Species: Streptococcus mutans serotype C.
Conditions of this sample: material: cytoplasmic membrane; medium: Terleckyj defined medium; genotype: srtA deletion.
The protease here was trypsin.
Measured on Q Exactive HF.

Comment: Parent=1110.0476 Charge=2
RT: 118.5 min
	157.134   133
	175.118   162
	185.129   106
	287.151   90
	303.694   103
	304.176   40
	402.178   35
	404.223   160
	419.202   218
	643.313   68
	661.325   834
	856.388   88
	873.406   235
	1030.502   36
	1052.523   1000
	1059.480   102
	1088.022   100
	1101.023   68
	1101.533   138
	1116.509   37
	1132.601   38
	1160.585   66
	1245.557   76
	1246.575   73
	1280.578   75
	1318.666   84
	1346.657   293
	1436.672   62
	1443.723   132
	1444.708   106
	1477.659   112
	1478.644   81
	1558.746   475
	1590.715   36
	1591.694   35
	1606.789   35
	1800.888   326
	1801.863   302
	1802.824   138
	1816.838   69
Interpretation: DFRPLLMTWWPDQETQR (confidence 90%)
Precursor error: +8.0 ppm
Bond coverage: 11 of 16
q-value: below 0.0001
Neutral mass: 2218.081 Da
Fragment assignments:
	157.134   133 ?
	175.118   162 y1
	185.129   106 ?
	287.151   90 ?
	303.694   103 ?
	304.176   40 internal FR
	402.178   35 b3-NH3
	404.223   160 y3
	419.202   218 b3
	643.313   68 y5-H2O
	661.325   834 y5
	856.388   88 y7-NH3
	873.406   235 y7
	1030.502   36 ?
	1052.523   1000 y16(2+)
	1059.480   102 y8
	1088.022   100 ?
	1101.023   68 parent-H2O(2+)
	1101.533   138 parent-NH3(2+)
	1116.509   37 ?
	1132.601   38 a9
	1160.585   66 b9
	1245.557   76 y9
	1246.575   73 ?
	1280.578   75 ?
	1318.666   84 a10
	1346.657   293 b10
	1436.672   62 ?
	1443.723   132 b11
	1444.708   106 ?
	1477.659   112 y11
	1478.644   81 ?
	1558.746   475 b12
	1590.715   36 y12
	1591.694   35 ?
	1606.789   35 ?
	1800.888   326 y14
	1801.863   302 ?
	1802.824   138 ?
	1816.838   69 ?